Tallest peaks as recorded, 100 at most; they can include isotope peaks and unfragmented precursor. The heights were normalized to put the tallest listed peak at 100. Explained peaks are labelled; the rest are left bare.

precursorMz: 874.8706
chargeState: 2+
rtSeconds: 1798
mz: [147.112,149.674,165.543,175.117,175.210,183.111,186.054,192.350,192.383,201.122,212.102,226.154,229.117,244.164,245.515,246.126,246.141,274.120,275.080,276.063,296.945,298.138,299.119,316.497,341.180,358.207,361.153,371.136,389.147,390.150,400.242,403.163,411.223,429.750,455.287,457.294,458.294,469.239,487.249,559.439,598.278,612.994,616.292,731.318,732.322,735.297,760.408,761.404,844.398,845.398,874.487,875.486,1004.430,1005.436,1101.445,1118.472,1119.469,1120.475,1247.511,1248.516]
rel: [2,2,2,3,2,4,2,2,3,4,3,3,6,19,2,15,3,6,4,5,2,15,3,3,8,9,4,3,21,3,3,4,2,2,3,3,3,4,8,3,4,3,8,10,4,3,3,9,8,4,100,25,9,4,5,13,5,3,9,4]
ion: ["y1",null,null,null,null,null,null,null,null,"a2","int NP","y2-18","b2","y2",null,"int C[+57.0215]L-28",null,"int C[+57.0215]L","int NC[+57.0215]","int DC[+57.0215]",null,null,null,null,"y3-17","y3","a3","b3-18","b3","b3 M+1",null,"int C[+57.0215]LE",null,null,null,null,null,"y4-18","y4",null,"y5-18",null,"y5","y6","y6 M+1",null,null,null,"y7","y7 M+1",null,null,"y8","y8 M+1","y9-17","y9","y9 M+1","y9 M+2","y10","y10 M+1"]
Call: LDC[+57.0215]LENC[+57.0215]IDEENPK
Assignment confidence: 99%
Other candidates: n/a
Mods: carbamidomethylation on C3 and carbamidomethylation on C7
Formula: C70H113N19O29S2
Share of listed intensity explained: 51%
Cleavages seen: 12 of 13
Precursor neutral mass: 1747.727 Da
Order not fixed by the main ion series: L1-D2

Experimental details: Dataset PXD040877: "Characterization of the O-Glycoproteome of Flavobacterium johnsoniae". The sample analysed here came from Flavobacterium johnsoniae UW101. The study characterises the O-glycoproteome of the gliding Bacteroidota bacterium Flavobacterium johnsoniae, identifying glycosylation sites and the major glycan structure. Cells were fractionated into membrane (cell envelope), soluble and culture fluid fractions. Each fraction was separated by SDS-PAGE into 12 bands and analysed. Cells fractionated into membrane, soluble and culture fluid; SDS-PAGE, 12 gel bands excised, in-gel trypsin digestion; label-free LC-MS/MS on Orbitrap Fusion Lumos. The sample: strain: UW101; material: soluble fraction; extract: SDS-PAGE gel bands, trypsin digest. Digestion protease: trypsin. Instrument: Orbitrap Fusion Lumos.